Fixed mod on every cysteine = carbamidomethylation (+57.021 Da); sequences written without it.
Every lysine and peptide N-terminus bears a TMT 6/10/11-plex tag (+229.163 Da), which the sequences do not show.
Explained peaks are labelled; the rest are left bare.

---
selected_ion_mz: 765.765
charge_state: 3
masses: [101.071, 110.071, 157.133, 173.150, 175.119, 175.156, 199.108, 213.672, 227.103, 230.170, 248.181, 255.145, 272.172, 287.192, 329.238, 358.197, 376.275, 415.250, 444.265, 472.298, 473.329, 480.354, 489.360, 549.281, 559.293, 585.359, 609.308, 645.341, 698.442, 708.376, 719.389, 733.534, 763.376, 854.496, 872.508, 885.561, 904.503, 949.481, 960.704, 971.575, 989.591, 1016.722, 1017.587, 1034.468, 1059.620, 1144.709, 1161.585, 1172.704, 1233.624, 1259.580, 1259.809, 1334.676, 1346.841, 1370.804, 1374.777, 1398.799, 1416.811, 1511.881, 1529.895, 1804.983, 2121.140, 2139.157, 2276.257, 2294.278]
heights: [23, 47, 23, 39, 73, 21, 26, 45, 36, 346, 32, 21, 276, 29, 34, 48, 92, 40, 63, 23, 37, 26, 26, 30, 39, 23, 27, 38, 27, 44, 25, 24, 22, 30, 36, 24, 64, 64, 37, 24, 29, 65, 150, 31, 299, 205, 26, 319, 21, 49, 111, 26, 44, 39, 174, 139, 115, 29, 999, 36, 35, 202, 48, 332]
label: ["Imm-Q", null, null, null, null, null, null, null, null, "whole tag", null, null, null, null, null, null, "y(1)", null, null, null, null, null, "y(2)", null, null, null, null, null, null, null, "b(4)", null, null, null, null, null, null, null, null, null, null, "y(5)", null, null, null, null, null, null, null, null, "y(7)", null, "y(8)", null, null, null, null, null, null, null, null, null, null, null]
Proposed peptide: NVEFDDSQDKAVLK [high, 85%]
PTMs: only the fixed ones; Molecular formula: C93[13C]12H170N21[15N]3O32; Matched intensity: 13%; Bonds covered: 6 of 13; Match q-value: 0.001

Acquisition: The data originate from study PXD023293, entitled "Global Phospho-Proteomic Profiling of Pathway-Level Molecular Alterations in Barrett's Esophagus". In terms of species, the sample is from Homo sapiens. The sample: material: esophageal biopsy; multiplexed: Barrett's esophagus, paired adjacent normal and non-Barrett's control biopsies. Proteins were cut into peptides with trypsin. Note that the instrument was Q Exactive HF-X. Multiply charged fragments may be listed at their singly charged m/z, since the data were charge-deconvoluted.